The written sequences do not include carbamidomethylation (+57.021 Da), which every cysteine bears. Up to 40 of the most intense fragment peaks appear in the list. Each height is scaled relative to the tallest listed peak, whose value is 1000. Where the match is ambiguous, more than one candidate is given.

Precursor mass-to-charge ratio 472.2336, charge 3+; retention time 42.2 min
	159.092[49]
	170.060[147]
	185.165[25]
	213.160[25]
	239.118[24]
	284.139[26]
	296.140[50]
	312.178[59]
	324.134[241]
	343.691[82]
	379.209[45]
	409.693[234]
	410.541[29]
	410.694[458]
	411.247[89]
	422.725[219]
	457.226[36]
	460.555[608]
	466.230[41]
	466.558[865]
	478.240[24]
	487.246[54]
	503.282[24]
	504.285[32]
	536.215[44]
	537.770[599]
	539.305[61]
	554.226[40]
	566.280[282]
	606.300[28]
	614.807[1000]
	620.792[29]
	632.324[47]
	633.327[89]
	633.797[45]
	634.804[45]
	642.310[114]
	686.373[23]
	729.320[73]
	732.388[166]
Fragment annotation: 614.807 is y11++, 466.558 is p-NH3+++, 537.770 is y9++, 566.280 is y10++, 422.725 is y7++, 411.247 is y3, 343.691 is y5++, 729.320 is b7, 539.305 is y4, 312.178 is y2, 487.246 is y8++, 159.092 is Imm-W, 379.209 is y6++, 466.230 is p-H2O+++, 620.792 is b11++, 606.300 is y11-NH3++, 284.139 is b2, 478.240 is y8-H2O++, 686.373 is y5
Plausible peptides:
* WPGTESAFQVHR (99%)
Calculated mass: 1413.6789 Da; Cleavages seen: 11 of 11; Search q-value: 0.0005; Neutral mass: 1413.679 Da; Order not fixed by the main ion series: none

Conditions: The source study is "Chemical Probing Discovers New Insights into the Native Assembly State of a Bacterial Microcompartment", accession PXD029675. The sample derives from Salmonella enterica subsp. enterica serovar Typhimurium str. LT2. Sample details: strain: LT2; treatment: DSSO cross-linker. Enzyme: trypsin. Acquisition: CID on Orbitrap Fusion Lumos.